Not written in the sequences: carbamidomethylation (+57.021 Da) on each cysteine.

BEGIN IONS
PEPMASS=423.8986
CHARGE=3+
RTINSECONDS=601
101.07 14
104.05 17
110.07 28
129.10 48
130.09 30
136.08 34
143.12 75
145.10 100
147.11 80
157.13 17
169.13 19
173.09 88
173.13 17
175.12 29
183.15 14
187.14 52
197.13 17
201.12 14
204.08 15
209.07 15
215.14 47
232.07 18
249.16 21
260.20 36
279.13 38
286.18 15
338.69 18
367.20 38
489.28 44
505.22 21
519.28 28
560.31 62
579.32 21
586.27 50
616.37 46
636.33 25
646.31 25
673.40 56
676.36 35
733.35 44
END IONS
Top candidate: TATITPIHSNSK, 60%
Precursor neutral mass: 1268.674 Da
Peaks accounted for: 110.07 imm(H), 129.10 y1-18, 130.09 y1-17, 145.10 a2, 147.11 y1, 173.09 b2, 286.18 int. ATI

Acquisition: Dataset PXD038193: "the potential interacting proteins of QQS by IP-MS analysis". Taxon: Arabidopsis thaliana. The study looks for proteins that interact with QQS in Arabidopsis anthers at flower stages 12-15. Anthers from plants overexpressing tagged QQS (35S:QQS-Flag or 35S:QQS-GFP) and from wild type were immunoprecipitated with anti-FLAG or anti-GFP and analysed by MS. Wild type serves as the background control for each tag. Experimental condition: material: anthers; time: flower stage 12-15; genotype: wild type; extract: anti-FLAG immunoprecipitation. Proteolytic enzyme: trypsin. Instrument: LTQ, HCD.